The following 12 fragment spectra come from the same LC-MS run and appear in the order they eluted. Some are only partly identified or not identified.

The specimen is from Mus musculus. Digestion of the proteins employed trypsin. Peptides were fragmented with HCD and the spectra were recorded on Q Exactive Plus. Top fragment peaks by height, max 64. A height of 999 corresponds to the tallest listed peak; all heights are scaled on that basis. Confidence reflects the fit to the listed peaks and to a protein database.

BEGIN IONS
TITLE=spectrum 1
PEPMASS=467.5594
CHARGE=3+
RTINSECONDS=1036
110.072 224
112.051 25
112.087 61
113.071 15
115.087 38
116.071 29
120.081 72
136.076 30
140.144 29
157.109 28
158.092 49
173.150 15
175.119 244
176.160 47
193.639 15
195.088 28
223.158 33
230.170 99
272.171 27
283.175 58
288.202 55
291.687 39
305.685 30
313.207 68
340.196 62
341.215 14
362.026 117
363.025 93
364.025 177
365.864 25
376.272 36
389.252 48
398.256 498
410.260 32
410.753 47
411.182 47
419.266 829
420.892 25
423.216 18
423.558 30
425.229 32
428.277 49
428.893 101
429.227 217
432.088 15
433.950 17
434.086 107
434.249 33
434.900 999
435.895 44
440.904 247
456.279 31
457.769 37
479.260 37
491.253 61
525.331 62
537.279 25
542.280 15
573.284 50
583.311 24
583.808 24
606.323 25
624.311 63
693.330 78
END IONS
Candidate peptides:
1. [TMT6plex]-RSHS[Phospho]SSQFR (0.98)
Organism: Mus musculus; Measured neutral mass: 1399.656 Da
Peak annotations: y1 at 175.119, y4 at 537.279, y5 at 624.311, b1^2 at 193.639, b3^2 at 305.685, y1-H2O at 157.109, y1-NH3 at 158.092, y6-H3PO4 at 693.330, b2-NH3 at 456.279, b4-H3PO4^2 at 340.196, b7-H3PO4^2 at 491.253, precursor-H3PO4^3 at 434.900, Imm-H at 110.072, Imm-R-NH3 at 112.087, Imm-F at 120.081, whole tag at 230.170

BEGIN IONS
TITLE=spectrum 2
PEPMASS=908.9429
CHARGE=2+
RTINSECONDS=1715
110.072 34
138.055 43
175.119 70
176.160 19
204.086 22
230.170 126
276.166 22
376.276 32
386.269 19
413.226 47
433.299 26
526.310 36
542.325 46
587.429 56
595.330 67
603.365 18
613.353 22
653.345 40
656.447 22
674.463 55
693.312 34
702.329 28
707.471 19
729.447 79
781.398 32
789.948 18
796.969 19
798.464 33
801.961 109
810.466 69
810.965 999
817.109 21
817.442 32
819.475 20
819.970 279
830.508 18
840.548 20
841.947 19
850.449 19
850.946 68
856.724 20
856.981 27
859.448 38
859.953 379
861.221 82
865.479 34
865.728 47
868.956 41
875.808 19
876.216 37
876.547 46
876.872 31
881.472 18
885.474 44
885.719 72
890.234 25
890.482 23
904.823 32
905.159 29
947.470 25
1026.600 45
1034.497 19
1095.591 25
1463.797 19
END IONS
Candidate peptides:
1. [TMT6plex]-K[TMT6plex]SPS[Phospho]ADS[Phospho]IHTR (0.90)
2. [TMT6plex]-K[TMT6plex]S[Phospho]PSADS[Phospho]IHTR (0.05)
The peaks do not settle the modification site.
Organism: Mus musculus; Measured neutral mass: 1815.871 Da
Peak annotations for the leading candidate: y1 at 175.119, y2 at 276.166, y3 at 413.226, y4 at 526.310, y5 at 693.312, b1 at 587.429, b2 at 674.463, y5-H3PO4 at 595.330, y7-H3PO4 at 781.398, b2-H2O at 656.447, b6-H3PO4 at 1026.600, precursor-H3PO4^2 at 859.953, Imm-H at 110.072, whole tag at 230.170

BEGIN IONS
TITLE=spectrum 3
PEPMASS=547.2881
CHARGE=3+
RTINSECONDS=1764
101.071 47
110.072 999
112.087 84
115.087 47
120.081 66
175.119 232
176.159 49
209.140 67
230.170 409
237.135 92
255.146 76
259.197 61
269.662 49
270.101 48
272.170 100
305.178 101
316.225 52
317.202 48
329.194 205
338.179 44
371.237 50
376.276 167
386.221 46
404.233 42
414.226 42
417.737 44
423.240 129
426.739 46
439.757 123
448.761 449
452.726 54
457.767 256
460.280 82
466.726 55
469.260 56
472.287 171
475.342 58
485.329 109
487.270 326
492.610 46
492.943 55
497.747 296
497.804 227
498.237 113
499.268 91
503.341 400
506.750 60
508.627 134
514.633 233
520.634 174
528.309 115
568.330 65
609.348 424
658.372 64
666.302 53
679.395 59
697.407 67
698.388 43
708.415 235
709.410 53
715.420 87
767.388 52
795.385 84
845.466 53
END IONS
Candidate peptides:
1. [TMT6plex]-SST[Phospho]PLHVHTVPR (0.95)
2. [TMT6plex]-SS[Phospho]TPLHVHTVPR (0.05)
The peaks do not settle the modification site.
Organism: Mus musculus; Measured neutral mass: 1638.842 Da
Peak annotations for the leading candidate: y1 at 175.119, y2 at 272.170, y3 at 371.237, y4 at 472.287, y5 at 609.348, y5^2 at 305.178, y6 at 708.415, y7 at 845.466, y7^2 at 423.240, y9^2 at 528.309, b1 at 317.202, b2 at 404.233, b5 at 795.385, b6^2 at 466.726, y2-NH3 at 255.146, b2-H2O at 386.221, b3-H3PO4 at 487.270, b5-H3PO4 at 697.407, b6-H3PO4^2 at 417.737, a5 at 767.388, precursor-H3PO4^3 at 514.633, internal HV-CO at 209.140, internal HV at 237.135, internal VHT at 338.179, Imm-H at 110.072, Imm-R-NH3 at 112.087, whole tag at 230.170

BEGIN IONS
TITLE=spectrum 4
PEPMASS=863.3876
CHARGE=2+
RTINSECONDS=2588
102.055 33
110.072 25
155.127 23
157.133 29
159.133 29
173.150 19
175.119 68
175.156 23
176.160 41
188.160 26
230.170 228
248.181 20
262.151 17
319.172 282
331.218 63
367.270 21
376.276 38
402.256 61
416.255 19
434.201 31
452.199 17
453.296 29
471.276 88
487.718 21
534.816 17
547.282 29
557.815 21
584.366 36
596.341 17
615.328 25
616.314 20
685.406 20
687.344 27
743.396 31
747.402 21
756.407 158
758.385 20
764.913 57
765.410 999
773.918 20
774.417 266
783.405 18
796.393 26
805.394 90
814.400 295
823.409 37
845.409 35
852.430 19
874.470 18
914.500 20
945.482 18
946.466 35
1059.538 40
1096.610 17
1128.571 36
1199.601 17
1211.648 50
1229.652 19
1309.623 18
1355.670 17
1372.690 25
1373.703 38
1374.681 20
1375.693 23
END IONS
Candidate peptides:
1. [TMT6plex]-TAS[Phospho]LTSAAS[Phospho]IDGSR (0.99)
Organism: Mus musculus; Measured neutral mass: 1724.761 Da
Peak annotations: y1 at 175.119, y2 at 262.151, y3 at 319.172, y4 at 434.201, y5 at 547.282, b1 at 331.218, b2 at 402.256, y7-H3PO4 at 687.344, y8-H3PO4 at 758.385, y9-H3PO4 at 845.409, y10-H3PO4 at 946.466, y11-H3PO4 at 1059.538, b3-H3PO4 at 471.276, b4-H3PO4 at 584.366, b5-H3PO4 at 685.406, b11-H3PO4 at 1309.623, precursor-H3PO4^2 at 814.400, whole tag at 230.170

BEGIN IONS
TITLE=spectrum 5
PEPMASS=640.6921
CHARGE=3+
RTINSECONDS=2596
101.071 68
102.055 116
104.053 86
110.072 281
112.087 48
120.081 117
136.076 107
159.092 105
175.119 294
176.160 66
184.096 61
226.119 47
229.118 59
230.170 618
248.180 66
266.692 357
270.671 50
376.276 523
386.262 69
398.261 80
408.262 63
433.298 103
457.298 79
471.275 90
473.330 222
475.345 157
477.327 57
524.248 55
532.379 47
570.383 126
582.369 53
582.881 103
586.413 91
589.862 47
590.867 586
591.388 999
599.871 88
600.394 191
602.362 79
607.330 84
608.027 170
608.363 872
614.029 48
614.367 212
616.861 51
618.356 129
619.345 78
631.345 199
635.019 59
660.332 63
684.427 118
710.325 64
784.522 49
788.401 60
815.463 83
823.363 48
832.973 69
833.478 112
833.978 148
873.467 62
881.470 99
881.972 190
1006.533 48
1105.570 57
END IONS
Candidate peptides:
1. [TMT6plex]-GVAINMVTEEDK[TMT6plex]R (0.90)
Organism: Mus musculus; Measured neutral mass: 1919.054 Da
Peak annotations: y1 at 175.119, y2 at 532.379, y2^2 at 266.692, y6 at 1006.533, b2 at 386.262, b3 at 457.298, b4 at 570.383, b5 at 684.427, b6 at 815.463, b12^2 at 873.467, precursor-NH3^3 at 635.019, Imm-E at 102.055, Imm-M at 104.053, Imm-R-NH3 at 112.087, whole tag at 230.170

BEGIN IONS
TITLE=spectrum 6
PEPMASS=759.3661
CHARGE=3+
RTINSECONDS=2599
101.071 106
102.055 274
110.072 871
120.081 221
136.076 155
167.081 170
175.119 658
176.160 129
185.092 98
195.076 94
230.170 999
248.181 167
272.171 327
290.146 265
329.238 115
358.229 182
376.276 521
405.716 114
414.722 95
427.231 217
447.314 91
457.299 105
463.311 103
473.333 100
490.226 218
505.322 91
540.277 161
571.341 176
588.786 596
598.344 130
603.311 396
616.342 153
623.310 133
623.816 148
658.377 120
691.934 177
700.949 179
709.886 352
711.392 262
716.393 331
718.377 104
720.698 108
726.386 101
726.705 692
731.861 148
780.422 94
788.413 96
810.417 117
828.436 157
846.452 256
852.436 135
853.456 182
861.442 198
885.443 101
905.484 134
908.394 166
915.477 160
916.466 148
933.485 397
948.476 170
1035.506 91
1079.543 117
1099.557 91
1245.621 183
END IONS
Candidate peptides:
1. [TMT6plex]-QVNSTSSPS[Phospho]PEHLLAEDR (0.99)
Organism: Mus musculus; Measured neutral mass: 2275.076 Da
Peak annotations: y1 at 175.119, y2 at 290.146, y4 at 490.226, y5 at 603.311, y6 at 716.393, y7 at 853.456, y7^2 at 427.231, y9 at 1079.543, y9^2 at 540.277, b1 at 358.229, b2 at 457.299, b3 at 571.341, b4 at 658.377, b6 at 846.452, b7 at 933.485, y11-H3PO4 at 1245.621, y11-H3PO4^2 at 623.310, b6-H2O at 828.436, b7-H2O at 915.477, b7-NH3 at 916.466, b9-H3PO4 at 1099.557, b12-H3PO4^2 at 731.861, a7 at 905.484, precursor-H3PO4^3 at 726.705, internal SP-H2O at 167.081, internal SP at 185.092, Imm-Q at 101.071, Imm-E at 102.055, Imm-H at 110.072, whole tag at 230.170, y11-H3PO4^2 M+1 at 623.816

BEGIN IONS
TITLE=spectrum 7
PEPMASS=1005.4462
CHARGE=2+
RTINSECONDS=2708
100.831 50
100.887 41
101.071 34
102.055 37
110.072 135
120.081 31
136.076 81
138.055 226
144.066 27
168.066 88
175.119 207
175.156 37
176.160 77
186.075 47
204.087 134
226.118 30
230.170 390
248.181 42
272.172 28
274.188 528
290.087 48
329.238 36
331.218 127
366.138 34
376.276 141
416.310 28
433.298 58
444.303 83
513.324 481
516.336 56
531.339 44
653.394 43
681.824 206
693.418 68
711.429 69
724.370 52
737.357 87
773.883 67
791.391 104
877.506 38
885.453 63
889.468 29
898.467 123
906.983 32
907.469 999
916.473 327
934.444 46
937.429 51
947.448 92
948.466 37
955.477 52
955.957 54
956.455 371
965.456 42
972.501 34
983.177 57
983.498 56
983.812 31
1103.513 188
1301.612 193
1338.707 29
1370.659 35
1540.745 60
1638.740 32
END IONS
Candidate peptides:
1. [TMT6plex]-TLS[Phospho]PTPS[Phospho]AEGYQDVR (0.95)
Organism: Mus musculus; Measured neutral mass: 2008.878 Da
Peak annotations: y1 at 175.119, y2 at 274.188, y6 at 737.357, y8 at 937.429, b1 at 331.218, b2 at 444.303, y10-H3PO4 at 1103.513, y12-H3PO4 at 1301.612, b3-H3PO4 at 513.324, b5-H3PO4 at 711.429, b5-H2O at 791.391, b13-H3PO4 at 1638.740, a2 at 416.310, precursor-H3PO4^2 at 956.455, Imm-Q at 101.071, Imm-E at 102.055, Imm-Y at 136.076, whole tag at 230.170

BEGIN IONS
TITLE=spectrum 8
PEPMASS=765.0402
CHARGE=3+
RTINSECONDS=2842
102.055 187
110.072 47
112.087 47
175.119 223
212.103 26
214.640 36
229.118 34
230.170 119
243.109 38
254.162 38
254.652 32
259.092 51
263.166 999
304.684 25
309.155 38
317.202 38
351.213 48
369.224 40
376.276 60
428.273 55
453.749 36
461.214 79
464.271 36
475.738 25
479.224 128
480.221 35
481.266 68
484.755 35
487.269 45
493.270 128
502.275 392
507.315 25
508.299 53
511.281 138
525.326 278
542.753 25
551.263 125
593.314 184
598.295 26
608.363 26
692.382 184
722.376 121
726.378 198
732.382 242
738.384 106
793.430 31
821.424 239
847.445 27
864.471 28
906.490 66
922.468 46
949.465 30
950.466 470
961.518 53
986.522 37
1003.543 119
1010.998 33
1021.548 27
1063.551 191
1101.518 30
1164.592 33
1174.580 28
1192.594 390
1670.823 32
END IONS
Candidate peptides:
1. [TMT6plex]-SFEVEEIEPPNST[Phospho]PPRR (0.98)
Organism: Mus musculus; Measured neutral mass: 2292.099 Da
Peak annotations: y1 at 175.119, y3 at 428.273, y3^2 at 214.640, y4 at 525.326, y4^2 at 263.166, y9 at 1101.518, y9^2 at 551.263, b1 at 317.202, b2 at 464.271, b3 at 593.314, b4 at 692.382, b5 at 821.424, b6 at 950.466, b7 at 1063.551, b8 at 1192.594, y4-H2O at 507.315, y4-NH3 at 508.299, y4-NH3^2 at 254.652, y5-H3PO4 at 608.363, y5-H3PO4^2 at 304.684, y8-H3PO4 at 906.490, y8-H3PO4^2 at 453.749, y9-H3PO4 at 1003.543, y9-H3PO4^2 at 502.275, y9-NH3^2 at 542.753, b8-H2O at 1174.580, b13-H3PO4 at 1670.823, a5 at 793.430, a6 at 922.468, a8 at 1164.592, precursor-H3PO4^3 at 732.382, internal PN at 212.103, internal EV at 229.118, internal PR at 254.162, internal EE at 259.092, internal PPN at 309.155, internal PPR at 351.213, Imm-E at 102.055, Imm-R-NH3 at 112.087, whole tag at 230.170

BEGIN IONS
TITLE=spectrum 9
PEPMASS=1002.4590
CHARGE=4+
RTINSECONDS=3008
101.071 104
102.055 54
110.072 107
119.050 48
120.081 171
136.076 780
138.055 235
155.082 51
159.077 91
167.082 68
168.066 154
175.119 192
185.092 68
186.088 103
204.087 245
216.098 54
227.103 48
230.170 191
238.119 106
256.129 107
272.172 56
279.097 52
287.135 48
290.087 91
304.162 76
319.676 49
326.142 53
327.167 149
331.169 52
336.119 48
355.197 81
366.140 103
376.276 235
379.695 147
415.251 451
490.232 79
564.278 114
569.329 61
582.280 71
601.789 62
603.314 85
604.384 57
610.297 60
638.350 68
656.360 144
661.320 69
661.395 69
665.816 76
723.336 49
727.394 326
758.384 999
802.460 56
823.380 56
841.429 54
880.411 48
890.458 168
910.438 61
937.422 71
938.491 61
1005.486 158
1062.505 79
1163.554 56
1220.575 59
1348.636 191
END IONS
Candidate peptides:
1. [TMT6plex]-GQPGSAYDGTGQPSAAYLSMSQGAVANANST[Phospho]PPPYER (0.60)
2. [TMT6plex]-GQPGSAYDGTGQPSAAYLSMSQGAVANANS[Phospho]TPPPYER (0.10)
3. [TMT6plex]-GQPGSAYDGTGQPS[Phospho]AAYLSMSQGAVANANSTPPPYER (0.05)
4. something else (0.25)
The peaks do not settle the modification site.
Measured neutral mass: 4005.807 Da
Peak annotations for the leading candidate: y1 at 175.119, y2 at 304.162, y4 at 564.278, y5^2 at 331.169, y6 at 758.384, y6^2 at 379.695, b2 at 415.251, b4 at 569.329, b5 at 656.360, b6 at 727.394, b7 at 890.458, b8 at 1005.486, b9 at 1062.505, b10 at 1163.554, b11 at 1220.575, b12 at 1348.636, y2-NH3 at 287.135, y7-H3PO4 at 841.429, b5-H2O at 638.350, internal PG at 155.082, internal SA at 159.077, internal PS-H2O at 167.082, internal PS at 185.092, internal GQ at 186.088, internal SQ at 216.098, internal PSA-H2O at 238.119, internal PSA at 256.129, internal YD at 279.097, internal PSAA at 327.167, internal YDG at 336.119, internal PSAAY at 490.232, internal PSAAYL at 603.314, Imm-Q at 101.071, Imm-E at 102.055, Imm-Y at 136.076, whole tag at 230.170

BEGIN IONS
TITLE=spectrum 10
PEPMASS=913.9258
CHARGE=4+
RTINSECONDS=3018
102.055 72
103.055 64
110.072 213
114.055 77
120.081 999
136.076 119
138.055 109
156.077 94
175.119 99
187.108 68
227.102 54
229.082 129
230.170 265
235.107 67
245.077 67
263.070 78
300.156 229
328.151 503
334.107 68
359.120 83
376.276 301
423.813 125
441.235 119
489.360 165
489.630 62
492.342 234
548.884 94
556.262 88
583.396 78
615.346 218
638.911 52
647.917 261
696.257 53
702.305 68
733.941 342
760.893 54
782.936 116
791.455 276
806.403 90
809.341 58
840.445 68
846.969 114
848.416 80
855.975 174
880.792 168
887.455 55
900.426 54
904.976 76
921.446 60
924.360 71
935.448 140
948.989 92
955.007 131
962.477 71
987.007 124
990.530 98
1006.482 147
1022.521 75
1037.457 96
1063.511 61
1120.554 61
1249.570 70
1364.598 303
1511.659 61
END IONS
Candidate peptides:
1. [Acetyl]-ADVLDLHEAGGEDFAM[Oxidation]DEDGDES[Phospho]IHK[TMT6plex]LK[TMT6plex] (0.99)
Measured neutral mass: 3651.674 Da
Peak annotations: y1 at 376.276, y2 at 489.360, y3^2 at 423.813, y4^2 at 492.342, y5^2 at 548.884, y9^2 at 782.936, y10^2 at 840.445, y12^2 at 962.477, b1 at 114.055, b2 at 229.082, b3 at 328.151, b4 at 441.235, b5 at 556.262, b7 at 806.403, b8 at 935.448, b9 at 1006.482, b10 at 1063.511, b12 at 1249.570, b13 at 1364.598, b14 at 1511.659, y6-H3PO4^2 at 583.396, y7-H3PO4^2 at 647.917, y9-H3PO4^2 at 733.941, y10-H3PO4^2 at 791.455, y11-H3PO4^2 at 855.975, y13-H3PO4^2 at 987.007, y14-H3PO4^2 at 1022.521, a3 at 300.156, internal ED at 245.077, internal M[Oxidation]D at 263.070, internal AM[Oxidation]D at 334.107, internal GGED at 359.120, Imm-E at 102.055, Imm-H at 110.072, Imm-F at 120.081, whole tag at 230.170

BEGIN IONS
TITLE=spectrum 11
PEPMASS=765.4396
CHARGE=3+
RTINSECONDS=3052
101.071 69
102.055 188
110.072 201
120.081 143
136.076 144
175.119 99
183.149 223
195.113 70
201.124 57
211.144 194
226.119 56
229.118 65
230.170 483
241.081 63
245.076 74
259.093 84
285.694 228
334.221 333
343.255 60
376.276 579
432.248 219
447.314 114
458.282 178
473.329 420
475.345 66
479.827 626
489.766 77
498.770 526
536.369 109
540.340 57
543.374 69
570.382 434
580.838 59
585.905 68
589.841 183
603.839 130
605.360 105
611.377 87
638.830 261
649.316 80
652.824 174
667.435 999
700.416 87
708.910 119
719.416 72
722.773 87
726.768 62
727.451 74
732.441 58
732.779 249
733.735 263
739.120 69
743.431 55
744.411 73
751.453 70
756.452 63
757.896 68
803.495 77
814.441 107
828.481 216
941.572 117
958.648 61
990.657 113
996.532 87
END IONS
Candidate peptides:
1. [TMT6plex]-LDERPSS[Phospho]PIPLLPPPK[TMT6plex] (0.85)
2. [TMT6plex]-LDERPS[Phospho]SPIPLLPPPK[TMT6plex] (0.15)
The peaks do not settle the modification site.
Measured neutral mass: 2293.297 Da
Peak annotations for the leading candidate: y1 at 376.276, y2 at 473.329, y3 at 570.382, y3^2 at 285.694, y4 at 667.435, y4^2 at 334.221, y7 at 990.657, b1 at 343.255, b2 at 458.282, b4 at 743.431, b9^2 at 652.824, b11^2 at 757.896, b12^2 at 814.441, y12-H3PO4^2 at 727.451, b7-H3PO4 at 996.532, b7-H3PO4^2 at 498.770, b9-H3PO4^2 at 603.839, b11-H3PO4^2 at 708.910, precursor-H3PO4^3 at 732.779, internal PI-CO at 183.149, internal PP at 195.113, internal PI at 211.144, internal DE at 245.076, Imm-E at 102.055, whole tag at 230.170

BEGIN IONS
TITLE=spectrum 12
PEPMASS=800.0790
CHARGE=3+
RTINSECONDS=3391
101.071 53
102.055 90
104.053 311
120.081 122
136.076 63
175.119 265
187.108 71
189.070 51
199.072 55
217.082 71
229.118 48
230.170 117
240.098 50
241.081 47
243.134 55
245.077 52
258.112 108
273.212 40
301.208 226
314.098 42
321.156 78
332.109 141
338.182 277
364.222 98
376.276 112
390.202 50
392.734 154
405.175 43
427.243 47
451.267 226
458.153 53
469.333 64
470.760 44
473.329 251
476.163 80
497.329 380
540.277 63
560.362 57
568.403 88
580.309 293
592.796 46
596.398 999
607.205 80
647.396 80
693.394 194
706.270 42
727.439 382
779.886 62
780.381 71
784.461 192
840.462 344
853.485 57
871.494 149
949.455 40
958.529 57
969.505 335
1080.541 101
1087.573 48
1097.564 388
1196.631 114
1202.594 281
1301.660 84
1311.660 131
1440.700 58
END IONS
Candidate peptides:
1. [TMT6plex]-APVVMGSSEDVQEFLEIYR (0.99)
Organism: Mus musculus; Measured neutral mass: 2397.215 Da
Peak annotations: y1 at 175.119, y2 at 338.182, y3 at 451.267, y4 at 580.309, y5 at 693.394, y6 at 840.462, y7 at 969.505, y8 at 1097.564, y9 at 1196.631, y10 at 1311.660, y11 at 1440.700, b1 at 301.208, b3 at 497.329, b4 at 596.398, b5 at 727.439, b6 at 784.461, b7 at 871.494, b8 at 958.529, b9 at 1087.573, b10 at 1202.594, b11 at 1301.660, y2-NH3 at 321.156, y8-NH3 at 1080.541, y8-H2O^2 at 540.277, b7-H2O at 853.485, a1 at 273.212, a3 at 469.333, a4 at 568.403, internal MG at 189.070, internal SE-H2O at 199.072, internal SE at 217.082, internal LE at 243.134, internal ED at 245.077, internal SED-H2O at 314.098, internal SED at 332.109, internal EFL at 390.202, internal QEF at 405.175, Imm-Q at 101.071, Imm-E at 102.055, Imm-M at 104.053, Imm-F at 120.081, Imm-Y at 136.076, whole tag at 230.170